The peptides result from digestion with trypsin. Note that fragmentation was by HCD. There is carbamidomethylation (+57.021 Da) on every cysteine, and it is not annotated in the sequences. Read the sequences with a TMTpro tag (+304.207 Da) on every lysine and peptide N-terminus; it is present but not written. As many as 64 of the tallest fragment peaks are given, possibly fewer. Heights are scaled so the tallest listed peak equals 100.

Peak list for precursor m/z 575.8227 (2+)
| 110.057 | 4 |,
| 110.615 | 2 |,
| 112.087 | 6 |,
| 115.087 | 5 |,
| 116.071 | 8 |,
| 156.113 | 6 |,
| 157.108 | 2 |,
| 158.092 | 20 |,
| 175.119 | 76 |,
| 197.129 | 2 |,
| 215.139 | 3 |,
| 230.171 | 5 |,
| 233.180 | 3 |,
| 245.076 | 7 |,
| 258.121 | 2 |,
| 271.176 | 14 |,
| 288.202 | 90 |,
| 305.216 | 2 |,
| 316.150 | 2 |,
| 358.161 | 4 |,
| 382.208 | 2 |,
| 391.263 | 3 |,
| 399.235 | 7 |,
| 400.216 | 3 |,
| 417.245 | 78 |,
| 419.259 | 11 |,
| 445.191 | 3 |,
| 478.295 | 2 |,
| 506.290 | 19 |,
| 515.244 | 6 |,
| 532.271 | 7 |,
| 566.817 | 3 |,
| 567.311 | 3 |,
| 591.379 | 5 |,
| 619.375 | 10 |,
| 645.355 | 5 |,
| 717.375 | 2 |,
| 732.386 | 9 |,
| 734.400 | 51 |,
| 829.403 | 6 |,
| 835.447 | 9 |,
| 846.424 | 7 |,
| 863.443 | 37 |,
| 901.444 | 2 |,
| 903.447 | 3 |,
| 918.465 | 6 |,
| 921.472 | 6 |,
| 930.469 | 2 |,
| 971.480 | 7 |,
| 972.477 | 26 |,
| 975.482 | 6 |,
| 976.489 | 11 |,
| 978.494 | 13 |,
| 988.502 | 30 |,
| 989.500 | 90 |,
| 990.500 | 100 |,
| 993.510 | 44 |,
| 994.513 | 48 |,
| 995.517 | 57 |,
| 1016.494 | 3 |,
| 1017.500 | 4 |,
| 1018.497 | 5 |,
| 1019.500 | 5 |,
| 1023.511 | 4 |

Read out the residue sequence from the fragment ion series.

The precursor sits at m/z 575.8227 with charge 2+, so the neutral mass is 1149.631 Da.

y ladder as read from the C-terminus, with water plus a proton (19.018) as the base:
y1 175.119: +156.101 = R
y2 288.202: +113.083 = L/I
y3 417.245: +129.043 = E
y4 532.271: +115.026 = D
y5 645.355: +113.084 = L/I
y6 732.386: +87.031 = S
MH+ - last y ion: 418.25 = N with the terminal +304.21

The b ions, taken from the N-terminus, build up from a proton (1.007):
b1 419.259: +418.252 = N with the terminal +304.21
b2 506.290: +87.031 = S
b3 619.375: +113.085 = L/I
b4 734.400: +115.025 = D
b5 863.443: +129.043 = E
Going from the last b ion to the whole peptide (MH+ minus water): 269.18 = a gap (could be L/I + R, in either order)

The match is the peptide NSLDELR. Its calculated mass is 1149.631 Da. The ladders do not distinguish L from I.

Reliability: almost certain
Marked peaks:
175.119	y1
288.202	y2
417.245	y3
532.271	y4
645.355	y5
732.386	y6
419.259	b1
506.290	b2
619.375	b3
734.400	b4
863.443	b5
157.108	y1-18
158.092	y1-17
271.176	y2-17
399.235	y3-18
400.216	y3-17
515.244	y4-17
717.375	b4-17
846.424	b5-17
391.263	a1
478.295	a2
591.379	a3
835.447	a5
566.817	precursor-18(2+)
567.311	precursor-17(2+)
245.076	internal DE
316.150	internal SLD
358.161	internal LDE
445.191	internal SLDE
112.087	Imm-R-17
305.216	intact tag